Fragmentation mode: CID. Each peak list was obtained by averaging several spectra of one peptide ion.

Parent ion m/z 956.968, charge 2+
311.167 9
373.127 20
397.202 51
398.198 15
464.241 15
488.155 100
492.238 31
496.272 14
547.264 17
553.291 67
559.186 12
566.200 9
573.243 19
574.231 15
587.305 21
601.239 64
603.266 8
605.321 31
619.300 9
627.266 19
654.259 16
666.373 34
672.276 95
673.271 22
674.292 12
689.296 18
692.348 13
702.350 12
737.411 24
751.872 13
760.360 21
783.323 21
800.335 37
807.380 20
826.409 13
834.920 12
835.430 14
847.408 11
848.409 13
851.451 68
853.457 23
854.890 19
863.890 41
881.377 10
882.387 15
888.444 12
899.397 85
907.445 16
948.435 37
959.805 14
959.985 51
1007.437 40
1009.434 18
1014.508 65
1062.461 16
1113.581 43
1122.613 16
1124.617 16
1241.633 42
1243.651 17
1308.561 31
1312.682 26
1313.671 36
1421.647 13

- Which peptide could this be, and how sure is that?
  {"DEQDLAQVYNALGVSYK": "high, 99%"}

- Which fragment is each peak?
  m/z 488.155: b4
m/z 672.276: b6
m/z 899.397: b8
m/z 851.451: y8
m/z 553.291: y5
m/z 1014.508: y9
m/z 601.239: b5
m/z 397.202: y3
m/z 1113.581: y10
m/z 1241.633: y11
m/z 948.435: precursor-NH3++
m/z 800.335: b7
m/z 1313.671: y12 isotope
m/z 666.373: y6
m/z 1312.682: y12
m/z 737.411: y7
m/z 673.271: b6 isotope
m/z 373.127: b3
m/z 573.243: a5
m/z 654.259: b6-H2O
m/z 1062.461: b9
m/z 398.198: y3 isotope
m/z 882.387: b8-NH3
m/z 496.272: y4
m/z 835.430: y15++ isotope
m/z 826.409: y15-NH3++
m/z 834.920: y15++
m/z 881.377: b8-H2O

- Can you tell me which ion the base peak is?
  m/z 488.155 is assigned as b4, that is, the first 4 residues (DEQD), charge 1+.

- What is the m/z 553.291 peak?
  m/z 553.291 corresponds to y5, i.e. the last 5 residues (GVSYK), charge 1+.

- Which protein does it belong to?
  Tetratricopeptide repeat domain-containing protein PYG7, chloroplastic (PYG7, C0PEY7), residues 222 to 238.

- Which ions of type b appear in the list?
  b3, b4, b5, b6, b7, b8 and b9.